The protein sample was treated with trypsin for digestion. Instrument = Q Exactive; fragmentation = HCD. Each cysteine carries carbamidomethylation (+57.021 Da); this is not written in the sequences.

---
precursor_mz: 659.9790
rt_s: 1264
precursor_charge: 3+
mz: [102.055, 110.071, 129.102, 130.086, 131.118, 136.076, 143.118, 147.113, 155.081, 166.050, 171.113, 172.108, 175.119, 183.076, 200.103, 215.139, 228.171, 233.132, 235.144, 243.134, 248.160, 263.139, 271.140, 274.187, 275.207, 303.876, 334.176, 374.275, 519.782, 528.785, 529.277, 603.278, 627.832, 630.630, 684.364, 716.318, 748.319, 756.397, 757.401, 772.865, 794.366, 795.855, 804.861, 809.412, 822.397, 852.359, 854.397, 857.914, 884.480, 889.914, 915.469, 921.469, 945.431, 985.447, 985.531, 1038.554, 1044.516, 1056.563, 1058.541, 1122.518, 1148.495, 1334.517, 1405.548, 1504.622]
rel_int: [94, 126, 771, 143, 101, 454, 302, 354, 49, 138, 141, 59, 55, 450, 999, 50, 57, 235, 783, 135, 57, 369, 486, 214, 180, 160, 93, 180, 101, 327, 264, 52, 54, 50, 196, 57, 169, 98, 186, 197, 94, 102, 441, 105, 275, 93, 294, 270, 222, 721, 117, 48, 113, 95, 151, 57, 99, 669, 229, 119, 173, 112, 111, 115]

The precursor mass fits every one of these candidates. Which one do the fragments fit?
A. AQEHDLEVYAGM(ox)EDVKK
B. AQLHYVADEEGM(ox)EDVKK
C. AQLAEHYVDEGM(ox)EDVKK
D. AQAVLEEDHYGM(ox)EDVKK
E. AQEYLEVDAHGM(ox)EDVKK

Option D: AQAVLEEDHYGM(ox)EDVKK. The number of matched b and y ions is 7 for A, 7 for B, 7 for C, 12 for D and 7 for E.

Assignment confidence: 0.99
Fragment assignments: 147.113 y1+, 275.207 y2+, 374.275 y3+, 822.397 y7+, 1122.518 y9+, 748.319 y12++, 804.861 y13++, 854.397 y14++, 889.914 y15++, 200.103 b2+, 271.140 b3+, 852.359 b15++, 129.102 y1-H2O+, 130.086 y1-NH3+, 921.469 y8-CH4SO+, 716.318 y12-CH4SO++, 772.865 y13-CH4SO++, 795.855 y13-H2O++, 857.914 y15-CH4SO++, 945.431 y16-NH3++, 183.076 b2-NH3+, 172.108 a2+, 143.118 internal-AV-CO, 171.113 internal-AV, 215.139 internal-LE-CO, 228.171 internal-VK, 243.134 internal-LE, 102.055 imm(E), 110.071 imm(H), 136.076 imm(Y)